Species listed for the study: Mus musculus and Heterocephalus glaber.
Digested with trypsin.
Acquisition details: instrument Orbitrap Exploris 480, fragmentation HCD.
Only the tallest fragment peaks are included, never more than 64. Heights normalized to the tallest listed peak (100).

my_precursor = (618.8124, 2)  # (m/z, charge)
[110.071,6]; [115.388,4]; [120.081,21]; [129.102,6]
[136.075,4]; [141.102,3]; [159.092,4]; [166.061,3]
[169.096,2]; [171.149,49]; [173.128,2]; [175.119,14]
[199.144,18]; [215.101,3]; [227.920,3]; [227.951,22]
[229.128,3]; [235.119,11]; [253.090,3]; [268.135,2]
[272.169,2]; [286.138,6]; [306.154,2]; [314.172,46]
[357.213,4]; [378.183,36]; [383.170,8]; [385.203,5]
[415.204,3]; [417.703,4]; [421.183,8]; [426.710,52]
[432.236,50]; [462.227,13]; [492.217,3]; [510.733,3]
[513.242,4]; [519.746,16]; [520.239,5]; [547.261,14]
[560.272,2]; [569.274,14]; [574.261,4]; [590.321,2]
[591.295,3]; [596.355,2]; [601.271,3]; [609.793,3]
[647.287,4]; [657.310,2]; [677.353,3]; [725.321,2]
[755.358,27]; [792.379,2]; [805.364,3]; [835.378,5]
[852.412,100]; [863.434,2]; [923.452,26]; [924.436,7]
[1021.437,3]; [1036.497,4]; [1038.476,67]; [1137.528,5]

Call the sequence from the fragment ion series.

Precursor neutral mass is 1235.610 Da (m/z 618.8124, charge state 2+).

y ions: C-terminus first, starting mass water plus a proton (19.018):
y1 175.119: +156.101 = R
y3 432.236: +257.117 = possibly A + W, or E + Q (order not shown)
y4 547.261: +115.025 = D
y6 755.358: +208.097 = possibly A + H (order not shown)
y7 852.412: +97.054 = P
y8 923.452: +71.040 = A
y9 1038.476: +115.024 = D
From the last y ion to the whole peptide (MH+): 198.14 = possibly V + V

Stepping through the b ions from the N-terminus, beginning from a proton (1.007):
b2 199.144: +198.137 = possibly V + V
b3 314.172: +115.028 = D

What the steps support is [198.137]DAP[208.097]D[257.117]R; they leave the rest open.

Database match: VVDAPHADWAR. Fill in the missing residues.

198.137 = VV (calculated 198.137)
208.097 = HA (calculated 208.096)
257.117 = WA (calculated 257.116)
Calculated mass 1235.605 Da; observed 1235.610 Da.

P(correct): 99%
Matched peaks: 110.071 imm H, 141.102 int(AP-CO), 159.092 imm W, 169.096 int(AP), 171.149 a2, 175.119 y1, 199.144 b2, 215.101 int(VD), 229.128 y2-NH3, 235.119 int(PH), 286.138 int(VDA), 306.154 int(APH), 314.172 b3, 378.183 y6 2+, 415.204 y3-NH3, 417.703 y7-H2O 2+, 421.183 int(DAPH), 426.710 y7 2+, 432.236 y3, 462.227 y8 2+, 510.733 y9-H2O 2+, 519.746 y9 2+, 547.261 y4, 560.272 y10-H2O 2+, 569.274 y10 2+, 601.271 y5-NH3, 755.358 y6, 835.378 y7-NH3, 852.412 y7, 923.452 y8, 1021.437 y9-NH3, 1038.476 y9